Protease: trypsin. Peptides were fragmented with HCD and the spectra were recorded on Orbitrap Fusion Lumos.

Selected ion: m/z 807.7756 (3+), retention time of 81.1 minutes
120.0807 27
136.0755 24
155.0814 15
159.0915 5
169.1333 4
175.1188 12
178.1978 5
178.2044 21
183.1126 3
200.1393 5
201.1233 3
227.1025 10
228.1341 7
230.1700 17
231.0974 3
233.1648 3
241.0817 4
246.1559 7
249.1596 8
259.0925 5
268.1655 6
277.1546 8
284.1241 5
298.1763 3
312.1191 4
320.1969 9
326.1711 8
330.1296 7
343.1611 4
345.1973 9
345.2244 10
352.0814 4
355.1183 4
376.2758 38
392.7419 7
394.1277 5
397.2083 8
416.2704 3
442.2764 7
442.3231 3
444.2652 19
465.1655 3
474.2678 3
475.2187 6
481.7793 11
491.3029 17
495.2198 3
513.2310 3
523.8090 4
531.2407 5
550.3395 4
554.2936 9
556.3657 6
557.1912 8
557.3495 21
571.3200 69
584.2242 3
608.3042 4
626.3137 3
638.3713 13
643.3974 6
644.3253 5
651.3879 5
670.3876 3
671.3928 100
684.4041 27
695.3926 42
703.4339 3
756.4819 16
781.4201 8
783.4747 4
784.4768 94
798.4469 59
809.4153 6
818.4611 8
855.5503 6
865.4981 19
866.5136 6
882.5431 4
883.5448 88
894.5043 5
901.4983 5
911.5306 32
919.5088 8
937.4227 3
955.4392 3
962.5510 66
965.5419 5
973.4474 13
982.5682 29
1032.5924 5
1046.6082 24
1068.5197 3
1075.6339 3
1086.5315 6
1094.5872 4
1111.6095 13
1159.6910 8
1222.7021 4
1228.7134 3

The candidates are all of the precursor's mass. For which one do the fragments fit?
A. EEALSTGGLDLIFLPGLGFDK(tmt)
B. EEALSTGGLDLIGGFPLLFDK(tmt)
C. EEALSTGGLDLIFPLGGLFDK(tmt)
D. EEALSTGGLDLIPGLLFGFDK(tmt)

A, namely EEALSTGGLDLIFLPGLGFDK(tmt). Totals of matched b and y ions: 15 for A, 10 for B, 12 for C and 11 for D.

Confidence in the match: 99%
Peaks accounted for:
* 376.2758 = y1
* 491.3029 = y2
* 246.1559 = y2(2+)
* 638.3713 = y3
* 695.3926 = y4
* 865.4981 = y6
* 962.5510 = y7
* 481.7793 = y7(2+)
* 1075.6339 = y8
* 1222.7021 = y9
* 1046.6082 = y18(2+)
* 259.0925 = b2
* 330.1296 = b3
* 973.4474 = b10
* 1086.5315 = b11
* 241.0817 = b2-H2O
* 312.1191 = b3-H2O
* 955.4392 = b10-H2O
* 1068.5197 = b11-H2O
* 231.0974 = a2
* 228.1341 = internal-GGL
* 268.1655 = internal-LPG
* 343.1611 = internal-GGLD
* 120.0807 = Imm-F
* 230.1700 = cleaved tag